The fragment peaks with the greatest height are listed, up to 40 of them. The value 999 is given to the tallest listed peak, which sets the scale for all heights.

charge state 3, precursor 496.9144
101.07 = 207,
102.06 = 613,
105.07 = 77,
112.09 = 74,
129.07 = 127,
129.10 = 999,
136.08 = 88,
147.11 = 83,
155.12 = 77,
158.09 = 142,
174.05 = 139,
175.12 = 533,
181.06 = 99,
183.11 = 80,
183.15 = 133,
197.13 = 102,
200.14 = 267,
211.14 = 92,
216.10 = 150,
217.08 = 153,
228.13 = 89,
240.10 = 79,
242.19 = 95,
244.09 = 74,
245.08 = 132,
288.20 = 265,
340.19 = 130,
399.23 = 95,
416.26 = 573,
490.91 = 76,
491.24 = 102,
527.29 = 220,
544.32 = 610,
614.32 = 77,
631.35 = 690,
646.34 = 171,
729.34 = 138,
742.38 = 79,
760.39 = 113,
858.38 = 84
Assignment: LKDEENESQQIR (prob. 95%)
Molecular formula: C60H101N19O25; Calculated monoisotopic mass: 1487.7216 Da; Matched intensity: 67%; Cleavages seen: 7 of 11; Order not fixed by the main ion series: L1-K2, D3-N6
Annotated peaks:
101.07 = 207 = imm. Q,
102.06 = 613 = imm. E,
105.07 = 77 = none,
112.09 = 74 = imm. R-NH3,
129.07 = 127 = none,
129.10 = 999 = none,
136.08 = 88 = none,
147.11 = 83 = none,
155.12 = 77 = none,
158.09 = 142 = y1-NH3,
174.05 = 139 = none,
175.12 = 533 = y1,
181.06 = 99 = none,
183.11 = 80 = none,
183.15 = 133 = none,
197.13 = 102 = none,
200.14 = 267 = none,
211.14 = 92 = none,
216.10 = 150 = internal-SQ,
217.08 = 153 = internal-ES,
228.13 = 89 = none,
240.10 = 79 = none,
242.19 = 95 = b2,
244.09 = 74 = internal-EN,
245.08 = 132 = internal-DE,
288.20 = 265 = y2,
340.19 = 130 = b3-NH3,
399.23 = 95 = y3-NH3,
416.26 = 573 = y3,
490.91 = 76 = precursor-H2O³⁺,
491.24 = 102 = precursor-H2O³⁺ isotope,
527.29 = 220 = y4-NH3,
544.32 = 610 = y4,
614.32 = 77 = y5-NH3,
631.35 = 690 = y5,
646.34 = 171 = none,
729.34 = 138 = b6,
742.38 = 79 = y6-H2O,
760.39 = 113 = y6,
858.38 = 84 = b7

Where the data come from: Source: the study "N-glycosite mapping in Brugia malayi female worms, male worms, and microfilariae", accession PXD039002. The sample was prepared from Brugia malayi. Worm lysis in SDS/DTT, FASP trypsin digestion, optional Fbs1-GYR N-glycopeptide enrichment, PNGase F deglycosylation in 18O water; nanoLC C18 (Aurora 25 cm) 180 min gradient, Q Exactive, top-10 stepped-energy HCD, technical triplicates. The sample: material: whole worms; time: adult male; treatment: PNGase F deglycosylation in 18O water; extract: total tryptic peptides (no enrichment). The proteins were cleaved with trypsin. The peptides were measured on Q Exactive.